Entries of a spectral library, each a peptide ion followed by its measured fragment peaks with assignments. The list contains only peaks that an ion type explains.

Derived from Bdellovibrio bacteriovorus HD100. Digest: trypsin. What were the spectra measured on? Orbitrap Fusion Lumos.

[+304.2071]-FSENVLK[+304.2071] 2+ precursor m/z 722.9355
m/z: 305.214 Int.: 44 = cleaved tag
m/z: 451.320 Int.: 100 = y1+
m/z: 452.284 Int.: 42 = b1+
m/z: 564.405 Int.: 40 = y2+
m/z: 668.357 Int.: 22 = b3+
m/z: 782.402 Int.: 50 = b4+
m/z: 881.474 Int.: 40 = b5+
Confidence: very high

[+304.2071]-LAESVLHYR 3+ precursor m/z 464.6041
m/z: 110.071 Int.: 18 = H immonium
m/z: 175.119 Int.: 15 = y1+
m/z: 201.087 Int.: 4 = internal-AE
m/z: 238.124 Int.: 28 = y3++
m/z: 251.150 Int.: 12 = internal-LH
m/z: 273.134 Int.: 6 = internal-HY-CO
m/z: 294.666 Int.: 16 = y4++
m/z: 301.129 Int.: 7 = internal-HY
m/z: 305.215 Int.: 16 = cleaved tag
m/z: 321.156 Int.: 10 = y2-NH3+
m/z: 338.181 Int.: 39 = y2+
m/z: 344.201 Int.: 6 = y5++
m/z: 390.303 Int.: 12 = a1+
m/z: 418.298 Int.: 69 = b1+
m/z: 458.213 Int.: 13 = y3-NH3+
m/z: 475.240 Int.: 92 = y3+
m/z: 489.335 Int.: 71 = b2+
m/z: 571.297 Int.: 12 = y4-NH3+
m/z: 588.324 Int.: 100 = y4+
m/z: 590.382 Int.: 9 = a3+
m/z: 618.378 Int.: 59 = b3+
m/z: 677.416 Int.: 8 = a4+
m/z: 687.397 Int.: 51 = y5+
m/z: 705.409 Int.: 65 = b4+
m/z: 757.404 Int.: 4 = y6-NH3+
m/z: 774.425 Int.: 35 = y6+
m/z: 776.483 Int.: 8 = a5+
m/z: 786.464 Int.: 12 = b5-H2O+
m/z: 804.476 Int.: 15 = b5+
m/z: 885.457 Int.: 3 = y7-H2O+
m/z: 903.467 Int.: 15 = y7+
m/z: 917.565 Int.: 5 = b6+
m/z: 974.503 Int.: 16 = y8+
Confidence: very high

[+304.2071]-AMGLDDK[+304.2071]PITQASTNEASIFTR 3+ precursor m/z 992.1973
m/z: 276.166 Int.: 9 = y2+
m/z: 305.214 Int.: 27 = cleaved tag
m/z: 348.256 Int.: 11 = a1+
m/z: 376.251 Int.: 59 = b1+
m/z: 406.207 Int.: 10 = y3-NH3+
m/z: 423.234 Int.: 21 = y3+
m/z: 507.291 Int.: 27 = b2+
m/z: 564.310 Int.: 14 = b3+
m/z: 623.350 Int.: 18 = y5+
m/z: 670.379 Int.: 98 = b7++
m/z: 677.398 Int.: 19 = b4+
m/z: 694.383 Int.: 35 = y6+
m/z: 718.903 Int.: 14 = b8++
m/z: 775.447 Int.: 46 = b9++
m/z: 792.424 Int.: 48 = b5+
m/z: 816.966 Int.: 12 = b10-H2O++
m/z: 823.428 Int.: 14 = y7+
m/z: 825.970 Int.: 22 = b10++
m/z: 889.998 Int.: 28 = b11++
m/z: 907.449 Int.: 100 = b6+
m/z: 925.517 Int.: 23 = b12++
m/z: 937.473 Int.: 17 = y8+
m/z: 986.527 Int.: 51 = precursor-NH3+++
m/z: 1034.570 Int.: 62 = y16++
m/z: 1035.071 Int.: 96 = y16++ isotope
m/z: 1038.517 Int.: 23 = y9+
m/z: 1092.085 Int.: 29 = y17++
m/z: 1125.550 Int.: 46 = y10+
m/z: 1196.587 Int.: 56 = y11+
m/z: 1211.619 Int.: 8 = b18-NH3++
m/z: 1300.168 Int.: 12 = y21++
m/z: 1300.670 Int.: 27 = y21++ isotope
m/z: 1324.649 Int.: 30 = y12+
m/z: 1425.694 Int.: 54 = y13+
m/z: 1538.775 Int.: 9 = y14+
m/z: 1635.831 Int.: 82 = y15+
Confidence: very high

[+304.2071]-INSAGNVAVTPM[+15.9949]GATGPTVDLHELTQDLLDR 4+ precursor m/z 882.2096
m/z: 175.119 Int.: 18 = y1+
m/z: 305.215 Int.: 12 = cleaved tag
m/z: 373.155 Int.: 24 = internal-PM[+15.9949]GA
m/z: 390.306 Int.: 12 = a1+
m/z: 516.306 Int.: 18 = y4+
m/z: 532.344 Int.: 15 = b2+
m/z: 619.373 Int.: 28 = b3+
m/z: 631.340 Int.: 16 = y5+
m/z: 676.861 Int.: 14 = y11++
m/z: 690.410 Int.: 23 = b4+
m/z: 747.435 Int.: 29 = b5+
m/z: 765.712 Int.: 31 = y21+++
m/z: 860.458 Int.: 23 = y7+
m/z: 861.473 Int.: 100 = b6+
m/z: 960.544 Int.: 32 = b7+
m/z: 961.999 Int.: 16 = y17++
m/z: 973.529 Int.: 22 = y8+
m/z: 1014.536 Int.: 15 = b8-NH3+
m/z: 1026.020 Int.: 23 = y19++
m/z: 1031.577 Int.: 42 = b8+
m/z: 1102.563 Int.: 22 = y9+
m/z: 1116.071 Int.: 36 = y21-CH4SO++
m/z: 1116.568 Int.: 67 = y21-CH4SO++ isotope
m/z: 1130.639 Int.: 12 = b9+
m/z: 1148.069 Int.: 33 = y21++
m/z: 1231.693 Int.: 14 = b10+
m/z: 1239.636 Int.: 28 = y10+
m/z: 1352.720 Int.: 17 = y11+
m/z: 1467.747 Int.: 17 = y12+
m/z: 1821.916 Int.: 21 = y16+
Confidence: very high

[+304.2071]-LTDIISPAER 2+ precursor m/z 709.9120
m/z: 287.135 Int.: 9 = y2-NH3+
m/z: 305.214 Int.: 22 = cleaved tag
m/z: 390.303 Int.: 17 = a1+
m/z: 418.298 Int.: 37 = b1+
m/z: 455.225 Int.: 25 = y4-NH3+
m/z: 472.250 Int.: 14 = y4+
m/z: 559.283 Int.: 13 = y5+
m/z: 634.372 Int.: 60 = b3+
m/z: 672.364 Int.: 11 = y6+
m/z: 747.455 Int.: 35 = b4+
m/z: 785.451 Int.: 100 = y7+
m/z: 860.543 Int.: 23 = b5+
m/z: 900.477 Int.: 10 = y8+
m/z: 947.573 Int.: 17 = b6+
m/z: 1001.523 Int.: 39 = y9+
Confidence: very high